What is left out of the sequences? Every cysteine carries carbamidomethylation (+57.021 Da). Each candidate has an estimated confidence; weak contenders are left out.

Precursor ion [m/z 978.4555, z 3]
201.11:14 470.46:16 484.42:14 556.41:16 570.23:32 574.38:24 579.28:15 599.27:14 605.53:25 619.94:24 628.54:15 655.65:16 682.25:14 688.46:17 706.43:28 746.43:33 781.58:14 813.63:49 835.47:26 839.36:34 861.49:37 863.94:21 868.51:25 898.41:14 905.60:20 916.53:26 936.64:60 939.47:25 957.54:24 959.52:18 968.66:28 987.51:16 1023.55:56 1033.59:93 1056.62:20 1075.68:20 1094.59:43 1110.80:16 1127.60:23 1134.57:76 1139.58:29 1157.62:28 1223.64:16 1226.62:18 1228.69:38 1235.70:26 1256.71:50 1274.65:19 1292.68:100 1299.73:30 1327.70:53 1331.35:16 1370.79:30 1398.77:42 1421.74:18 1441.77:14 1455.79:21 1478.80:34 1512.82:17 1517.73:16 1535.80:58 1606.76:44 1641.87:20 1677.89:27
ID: AEAPYRGGNGPSVAAGGEGTTGDDGDQSVLK, very strong, 99%
Calculated monoisotopic mass: 2932.3435 Da | Precursor mass error: +0.4 ppm | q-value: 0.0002 | Observed mass: 2932.345 Da | Order not fixed by the main ion series: A1-E2, A3-R6, G7-N9, G10-S12, G22-D23, G25-D26, Q27-K31
Ions assigned: 201.11 is b2+, 556.41 is y5-H2O+, 574.38 is y5+, 579.28 is b12++, 688.46 is b6+, 746.43 is y7+, 839.36 is y18++, 861.49 is y8+, 898.41 is b9-H2O+, 916.53 is b9+, 959.52 is y9-NH3+, 1033.59 is y10+, 1094.59 is b24++, 1134.57 is y11+, 1139.58 is b12-H2O+, 1157.62 is b12+, 1228.69 is a13+, 1235.70 is y12+, 1256.71 is b13+, 1292.68 is y13+, 1299.73 is a14+, 1327.70 is b14+, 1398.77 is b15+, 1421.74 is y14+, 1455.79 is b16+, 1478.80 is y15+, 1512.82 is b17+, 1517.73 is y16-H2O+, 1535.80 is y16+, 1606.76 is y17+, 1641.87 is b18+, 1677.89 is y18+

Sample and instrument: Sample conditions: run type: fraction series; organism: Candidatus Nanohaloarchaeum antarcticus with Halorubrum lacusprofundi (enrichment co-culture); material: cells (whole cell protein extract); extract: SDS-PAGE gel slice, in-gel trypsin digest; fraction: gel slice 95-175 kDa. Proteins were subjected to digestion with trypsin. The mass spectrometer used for acquisition was Orbitrap Fusion Lumos. Low-resolution MS/MS; allow 0.5 m/z on fragment masses.